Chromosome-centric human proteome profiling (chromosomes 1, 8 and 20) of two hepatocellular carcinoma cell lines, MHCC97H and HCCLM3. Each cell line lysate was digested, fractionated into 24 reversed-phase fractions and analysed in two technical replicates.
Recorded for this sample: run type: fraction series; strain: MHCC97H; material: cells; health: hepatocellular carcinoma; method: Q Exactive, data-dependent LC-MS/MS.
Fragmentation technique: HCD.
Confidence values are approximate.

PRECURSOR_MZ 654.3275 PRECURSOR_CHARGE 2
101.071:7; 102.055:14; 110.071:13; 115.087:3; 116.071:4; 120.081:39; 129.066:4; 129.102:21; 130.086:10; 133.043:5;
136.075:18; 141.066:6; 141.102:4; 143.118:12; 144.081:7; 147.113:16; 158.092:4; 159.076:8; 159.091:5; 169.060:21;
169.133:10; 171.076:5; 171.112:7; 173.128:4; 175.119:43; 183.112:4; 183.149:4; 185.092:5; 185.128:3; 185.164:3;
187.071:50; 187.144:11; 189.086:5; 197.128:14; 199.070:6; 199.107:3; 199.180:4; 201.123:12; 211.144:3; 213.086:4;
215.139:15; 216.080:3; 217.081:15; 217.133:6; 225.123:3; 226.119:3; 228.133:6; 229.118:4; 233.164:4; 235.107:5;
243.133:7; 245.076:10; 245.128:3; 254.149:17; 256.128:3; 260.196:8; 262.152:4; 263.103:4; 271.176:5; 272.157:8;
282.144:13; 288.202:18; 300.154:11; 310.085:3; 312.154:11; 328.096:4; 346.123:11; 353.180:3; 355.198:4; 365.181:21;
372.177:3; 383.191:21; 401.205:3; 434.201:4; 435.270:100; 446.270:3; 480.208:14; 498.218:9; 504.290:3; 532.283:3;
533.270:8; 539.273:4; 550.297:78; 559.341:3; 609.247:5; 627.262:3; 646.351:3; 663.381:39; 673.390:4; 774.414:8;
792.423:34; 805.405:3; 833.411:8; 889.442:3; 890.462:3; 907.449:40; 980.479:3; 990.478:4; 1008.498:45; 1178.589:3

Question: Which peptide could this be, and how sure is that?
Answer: EGLTDEIN(+0.98)FLR
ID confidence: very strong, 99%
Close rivals: -

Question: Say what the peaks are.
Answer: 102.06 a1 | 120.08 F immonium | 143.12 internal GL-CO | 158.09 y1-NH3 | 159.08 a2 | 169.06 b2-H2O | 171.11 internal GL | 175.12 y1 | 187.07 b2 | 187.14 internal LT-CO | 189.09 internal TD-CO | 197.13 internal LT-H2O | 199.07 internal TD-H2O | 201.12 internal IN(+0.98)-CO | 215.14 internal LT | 217.08 internal TD | 225.12 internal EI-H2O | 229.12 internal IN(+0.98) | 235.11 internal N(+0.98)F-CO | 243.13 internal EI | 245.08 internal DE | 263.10 internal N(+0.98)F | 271.18 y2-NH3 | 272.16 a3 | 282.14 b3-H2O | 288.20 y2 | 300.15 b3 | 346.12 internal TDE | 383.19 b4-H2O | 401.21 b4 | 435.27 y3 | 498.22 b5-H2O | 532.28 y4-H2O | 533.27 y4-NH3 | 550.30 y4 | 627.26 b6-H2O | 646.35 y5-NH3 | 663.38 y5 | 774.41 y6-H2O | 792.42 y6 | 889.44 y7-H2O | 907.45 y7 | 990.48 y8-H2O | 1008.50 y8